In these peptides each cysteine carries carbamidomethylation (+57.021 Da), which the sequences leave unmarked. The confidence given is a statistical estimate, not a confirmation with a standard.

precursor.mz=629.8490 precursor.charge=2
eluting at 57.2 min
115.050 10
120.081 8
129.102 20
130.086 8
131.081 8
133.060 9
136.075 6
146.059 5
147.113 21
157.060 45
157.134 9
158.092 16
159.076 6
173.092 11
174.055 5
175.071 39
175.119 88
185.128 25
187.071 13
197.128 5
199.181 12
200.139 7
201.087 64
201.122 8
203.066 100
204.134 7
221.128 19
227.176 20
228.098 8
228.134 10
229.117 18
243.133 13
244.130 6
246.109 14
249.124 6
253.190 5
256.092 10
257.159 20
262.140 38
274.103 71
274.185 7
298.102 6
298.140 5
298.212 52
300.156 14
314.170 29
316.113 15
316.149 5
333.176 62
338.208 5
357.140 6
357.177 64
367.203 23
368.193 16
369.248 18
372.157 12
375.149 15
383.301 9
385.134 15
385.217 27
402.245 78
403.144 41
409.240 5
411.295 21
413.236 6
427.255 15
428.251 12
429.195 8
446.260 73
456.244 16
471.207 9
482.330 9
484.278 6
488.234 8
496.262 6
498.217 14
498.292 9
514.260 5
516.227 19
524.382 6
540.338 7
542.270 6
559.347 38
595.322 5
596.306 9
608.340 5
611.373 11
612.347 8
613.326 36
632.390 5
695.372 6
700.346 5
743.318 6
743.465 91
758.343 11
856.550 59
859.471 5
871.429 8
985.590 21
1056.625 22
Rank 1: SDAELLAILADK (prob. 0.99)
Calculated mass: 1257.6816 Da
Precursor error: +1.4 ppm
Cleavages seen: 9 of 11
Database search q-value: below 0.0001
Fragment matches:
m/z 129.102: y_1-H2O
m/z 130.086: y_1-NH3
m/z 147.113: y_1
m/z 157.134: int. LA-CO
m/z 159.076: int. DA-CO
m/z 173.092: int. AE-CO
m/z 175.071: a_2
m/z 185.128: int. LA
m/z 187.071: int. DA
m/z 199.181: int. LL-CO
m/z 201.087: int. AE
m/z 203.066: b_2
m/z 227.176: int. LL
m/z 243.133: int. EL
m/z 244.130: y_2-H2O
m/z 246.109: a_3
m/z 256.092: b_3-H2O
m/z 262.140: y_2
m/z 274.103: b_3
m/z 298.102: int. DAE-H2O
m/z 298.212: int. LLA
m/z 300.156: int. LAD
m/z 314.170: int. AEL
m/z 316.113: int. DAE
m/z 316.149: y_3-NH3
m/z 333.176: y_3
m/z 369.248: int. AILA
m/z 375.149: a_4
m/z 385.134: b_4-H2O
m/z 403.144: b_4
m/z 411.295: int. LLAI
m/z 413.236: int. ILAD
m/z 427.255: int. AELL
m/z 428.251: y_4-H2O
m/z 429.195: int. DAEL
m/z 446.260: y_4
m/z 488.234: a_5
m/z 498.217: b_5-H2O
m/z 516.227: b_5
m/z 559.347: y_5
m/z 700.346: b_7
m/z 743.465: y_7
m/z 856.550: y_8
m/z 985.590: y_9
m/z 1056.625: y_10

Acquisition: Cleaved with trypsin. Fragmentation was carried out by HCD, with Q Exactive as the instrument.